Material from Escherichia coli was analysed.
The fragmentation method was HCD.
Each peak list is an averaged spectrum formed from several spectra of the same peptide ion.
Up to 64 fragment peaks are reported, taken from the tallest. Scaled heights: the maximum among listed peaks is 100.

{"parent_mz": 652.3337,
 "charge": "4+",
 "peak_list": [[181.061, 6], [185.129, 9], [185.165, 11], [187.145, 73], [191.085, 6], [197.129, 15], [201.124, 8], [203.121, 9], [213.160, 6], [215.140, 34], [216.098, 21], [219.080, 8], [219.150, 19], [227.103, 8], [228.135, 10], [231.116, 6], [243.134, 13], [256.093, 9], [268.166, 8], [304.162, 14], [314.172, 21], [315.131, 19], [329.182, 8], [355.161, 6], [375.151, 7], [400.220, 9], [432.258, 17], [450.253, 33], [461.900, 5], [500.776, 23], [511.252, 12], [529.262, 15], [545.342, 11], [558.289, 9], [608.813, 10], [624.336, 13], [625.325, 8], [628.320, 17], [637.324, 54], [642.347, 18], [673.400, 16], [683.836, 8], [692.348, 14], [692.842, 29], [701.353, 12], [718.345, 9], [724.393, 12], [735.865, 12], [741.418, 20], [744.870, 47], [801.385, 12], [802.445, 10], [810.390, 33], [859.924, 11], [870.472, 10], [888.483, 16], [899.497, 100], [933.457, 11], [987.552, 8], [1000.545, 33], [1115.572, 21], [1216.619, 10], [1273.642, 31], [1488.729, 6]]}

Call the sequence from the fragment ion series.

The precursor has m/z 652.3337 and charge 4+, which gives a neutral mass of 2605.306 Da.

y series read C-terminus first; origin at water plus a proton (19.018):
y2 304.162: +285.144 = a gap consistent with E + R, or V + W
y3 432.258: +128.096 = K
y4 545.342: +113.084 = L/I
y5 673.400: +128.058 = Q
y6 802.445: +129.045 = E
y7 899.497: +97.052 = P
y8 1000.545: +101.048 = T
y9 1115.572: +115.027 = D
y10 1216.619: +101.047 = T
y11 1273.642: +57.023 = G
y13 1488.729: +215.087 = a gap consistent with N + T, or Q + S
Difference between MH+ and the last y ion: 1117.58 = a gap, left open

b ladder from the N-terminus, baseline proton = 1.007:
b2 215.140: +214.133 = a gap consistent with L/I + T
b3 329.182: +114.042 = N
b4 400.220: +71.038 = A
b5 529.262: +129.042 = E
b6 642.347: +113.085 = L/I
b7 741.418: +99.071 = V
b8 888.483: +147.065 = F
b9 987.552: +99.069 = V

From b 987.552, y 1488.729 and the neutral mass: 131.04 = M

Combined: <gap 214.133>NAELVFVM<gap 215.087>GTDTPEQLK<gap 285.144>. These steps give only the mass of each gap. Each L may be isoleucine.

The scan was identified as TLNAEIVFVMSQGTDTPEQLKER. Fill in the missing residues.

- TL: calculated 214.132, observed 214.133
- SQ: calculated 215.091, observed 215.087
- ER: calculated 285.144, observed 285.144
Calculated mass 2605.306 Da; observed 2605.306 Da.

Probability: 0.99
Fragment assignments: 185.165 int. IV-CO, 187.145 a2, 191.085 int. MS-CO, 197.129 b2-H2O, 203.121 int. VM-CO, 213.160 int. IV, 215.140 b2, 216.098 int. SQ, 219.080 int. MS, 227.103 int. PE, 228.135 int. LN, 231.116 int. VM, 243.134 int. EI, 304.162 y2, 314.172 int. AEI, 315.131 int. NAE, 329.182 b3, 355.161 int. PEQ, 375.151 int. GTDT, 400.220 b4, 432.258 y3, 450.253 y7++, 500.776 y8++, 511.252 b5-H2O, 529.262 b5, 545.342 y4, 558.289 y9++, 608.813 y10++, 624.336 b6-H2O, 625.325 b6-NH3, 628.320 y11-H2O++, 637.324 y11++, 642.347 b6, 673.400 y5, 692.348 y12-H2O++, 692.842 y12-NH3++, 701.353 y12++, 724.393 b7-NH3, 735.865 y13-H2O++, 741.418 b7, 744.870 y13++, 801.385 y14-H2O++, 802.445 y6, 810.390 y14++, 859.924 y15++, 870.472 b8-H2O, 888.483 b8, 899.497 y7, 933.457 y16++, 987.552 b9, 1000.545 y8, 1115.572 y9, 1216.619 y10, 1273.642 y11, 1488.729 y13